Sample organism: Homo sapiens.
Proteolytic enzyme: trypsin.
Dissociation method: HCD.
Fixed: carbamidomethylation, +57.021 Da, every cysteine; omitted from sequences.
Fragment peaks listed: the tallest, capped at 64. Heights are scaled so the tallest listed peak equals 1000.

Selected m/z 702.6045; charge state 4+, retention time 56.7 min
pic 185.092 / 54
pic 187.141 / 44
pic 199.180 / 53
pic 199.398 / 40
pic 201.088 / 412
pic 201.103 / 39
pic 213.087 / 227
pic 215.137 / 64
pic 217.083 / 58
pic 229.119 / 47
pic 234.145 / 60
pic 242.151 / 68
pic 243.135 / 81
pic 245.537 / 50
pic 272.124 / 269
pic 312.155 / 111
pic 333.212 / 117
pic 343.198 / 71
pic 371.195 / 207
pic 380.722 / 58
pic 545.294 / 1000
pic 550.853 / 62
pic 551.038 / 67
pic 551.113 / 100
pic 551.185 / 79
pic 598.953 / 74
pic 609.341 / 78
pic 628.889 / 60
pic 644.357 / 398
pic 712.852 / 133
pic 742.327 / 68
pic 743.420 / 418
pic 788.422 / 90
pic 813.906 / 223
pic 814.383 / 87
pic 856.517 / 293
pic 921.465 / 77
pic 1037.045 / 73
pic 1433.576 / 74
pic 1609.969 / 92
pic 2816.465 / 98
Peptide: AEAVESAQAGDKCDFTGTLIVVPDVSK
Probability correct: 0.90
PTMs: only the fixed ones | Formula: C120H195N31O44S | Calculated monoisotopic mass: 2806.3695 Da | Mass error: +6.9 ppm | Cleavages seen: 9 of 26 | Neutral mass: 2806.389 Da | Residues whose order the peaks leave open: A1-E2, E5-L19, P23-D24, S26-K27
Fragment assignments: [(185.092, "int PD-CO"), (201.088, "b2+"), (213.087, "int PD"), (215.137, "int TL"), (217.083, "int ES"), (229.119, "int VE"), (234.145, "y2+"), (272.124, "b3+"), (312.155, "int VPD"), (333.212, "y3+"), (343.198, "a4+"), (371.195, "b4+"), (545.294, "y5+"), (644.357, "y6+"), (743.420, "y7+"), (856.517, "y8+")]